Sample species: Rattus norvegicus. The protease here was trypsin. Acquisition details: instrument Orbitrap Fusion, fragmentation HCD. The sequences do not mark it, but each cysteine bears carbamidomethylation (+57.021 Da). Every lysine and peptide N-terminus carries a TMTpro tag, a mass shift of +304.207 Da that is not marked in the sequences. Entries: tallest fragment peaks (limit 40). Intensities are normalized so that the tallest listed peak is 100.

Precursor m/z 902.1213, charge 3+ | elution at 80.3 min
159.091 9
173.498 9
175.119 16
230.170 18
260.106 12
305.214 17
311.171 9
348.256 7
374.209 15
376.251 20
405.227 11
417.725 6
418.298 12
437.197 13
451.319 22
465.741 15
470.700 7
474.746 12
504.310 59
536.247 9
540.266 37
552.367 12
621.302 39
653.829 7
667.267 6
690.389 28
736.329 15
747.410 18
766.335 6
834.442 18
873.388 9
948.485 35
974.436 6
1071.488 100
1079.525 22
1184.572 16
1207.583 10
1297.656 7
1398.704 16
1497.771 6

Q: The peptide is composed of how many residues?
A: It has 21 residues.

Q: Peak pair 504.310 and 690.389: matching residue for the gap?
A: Observed difference: 186.079. Matching residue: tryptophan (W). Residue mass: 186.079.

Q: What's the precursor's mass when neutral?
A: Neutral mass = 3 × (m/z − 1.00728) = 2703.342 Da.

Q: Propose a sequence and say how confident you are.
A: AQWGSNMQVTLIPTHDSEVMR - 0.99

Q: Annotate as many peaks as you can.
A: 159.091 (imm. W); 175.119 (y1); 260.106 (int(MQ)); 305.214 (whole tag); 348.256 (a1); 376.251 (b1); 405.227 (y3); 437.197 (y7²⁺); 504.310 (b2); 536.247 (y9²⁺); 621.302 (y5); 667.267 (int(PTHDSE)); 690.389 (b3); 736.329 (y6); 747.410 (b4); 834.442 (b5); 873.388 (y7); 948.485 (b6); 974.436 (y8); 1071.488 (y9); 1079.525 (b7); 1184.572 (y10); 1207.583 (b8); 1297.656 (y11); 1398.704 (y12); 1497.771 (y13)

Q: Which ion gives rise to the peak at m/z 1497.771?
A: m/z 1497.771 is due to y13, that is, the last 13 residues (VTLIPTHDSEVMR), charge 1+.